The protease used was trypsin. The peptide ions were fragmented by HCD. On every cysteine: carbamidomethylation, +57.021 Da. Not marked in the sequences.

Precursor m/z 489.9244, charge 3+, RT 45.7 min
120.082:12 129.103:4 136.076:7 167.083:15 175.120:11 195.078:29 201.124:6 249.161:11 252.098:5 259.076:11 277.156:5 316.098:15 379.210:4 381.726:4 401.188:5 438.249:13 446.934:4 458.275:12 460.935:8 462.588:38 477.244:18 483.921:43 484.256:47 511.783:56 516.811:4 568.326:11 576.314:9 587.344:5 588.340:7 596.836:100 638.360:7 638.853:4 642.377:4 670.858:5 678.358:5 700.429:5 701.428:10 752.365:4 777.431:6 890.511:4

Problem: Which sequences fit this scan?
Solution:
- QM[Oxidation]GLFNFRPSVR (99%)

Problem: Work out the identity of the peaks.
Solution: imm(F) at 120.082 | y_1 at 175.120 | b_2-NH3 at 259.076 | b_3-NH3 at 316.098 | y_7^2+ at 438.249 | y_4 at 458.275 | p-H2O^3+ at 483.921 | p-H2O^3+ M+1 at 484.256 | y_8^2+ at 511.783 | y_9^2+ at 568.326 | y_10^2+ at 596.836

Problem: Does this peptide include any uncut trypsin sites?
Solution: No site was missed.